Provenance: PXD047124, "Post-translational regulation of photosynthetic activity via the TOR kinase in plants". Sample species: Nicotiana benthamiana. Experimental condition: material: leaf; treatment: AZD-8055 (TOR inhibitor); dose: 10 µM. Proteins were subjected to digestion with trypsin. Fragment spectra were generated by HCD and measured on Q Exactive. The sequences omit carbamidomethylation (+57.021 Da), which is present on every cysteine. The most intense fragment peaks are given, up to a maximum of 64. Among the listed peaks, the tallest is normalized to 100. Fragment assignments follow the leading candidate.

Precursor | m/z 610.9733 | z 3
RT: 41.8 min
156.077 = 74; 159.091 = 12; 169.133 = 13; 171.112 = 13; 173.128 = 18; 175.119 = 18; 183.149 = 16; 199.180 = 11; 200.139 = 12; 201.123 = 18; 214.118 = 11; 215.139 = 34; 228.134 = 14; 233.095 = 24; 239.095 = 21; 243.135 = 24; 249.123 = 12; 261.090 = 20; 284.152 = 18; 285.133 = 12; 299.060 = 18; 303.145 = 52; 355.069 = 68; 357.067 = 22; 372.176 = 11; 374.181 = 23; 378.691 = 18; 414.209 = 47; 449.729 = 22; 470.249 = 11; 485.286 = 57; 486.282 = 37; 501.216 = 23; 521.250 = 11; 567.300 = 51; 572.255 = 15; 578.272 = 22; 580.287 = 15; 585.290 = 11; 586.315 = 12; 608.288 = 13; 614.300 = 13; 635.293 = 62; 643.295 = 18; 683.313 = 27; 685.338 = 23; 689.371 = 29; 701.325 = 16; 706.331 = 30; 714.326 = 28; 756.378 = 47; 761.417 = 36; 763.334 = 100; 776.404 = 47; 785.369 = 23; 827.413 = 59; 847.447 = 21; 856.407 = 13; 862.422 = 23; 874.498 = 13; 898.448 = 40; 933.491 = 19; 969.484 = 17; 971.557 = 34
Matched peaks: 156.077 y1, 214.118 internal-AAA, 215.139 a2, 228.134 internal-AVG, 243.135 b2, 285.133 y2-18, 303.145 y2, 372.176 b3, 374.181 y3, 501.216 b4, 521.250 y4, 578.272 y5, 614.300 b5, 635.293 y6, 685.338 b6, 706.331 y7, 756.378 b7, 827.413 b8, 862.422 y9, 898.448 b9, 969.484 b10
ID: IEEEIAAAAAVGAGGFAFH
Chance of being right: 99%
Runners-up: none in contention
Elemental formula: C83H123N21O26
Calculated monoisotopic mass: 1829.8948 Da
Mass error: +1.8 ppm
Share of listed intensity explained: 37%
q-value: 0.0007
Cleavage: one end was not made by the enzyme
Order not shown by the fragments: I1-E2, V11-G12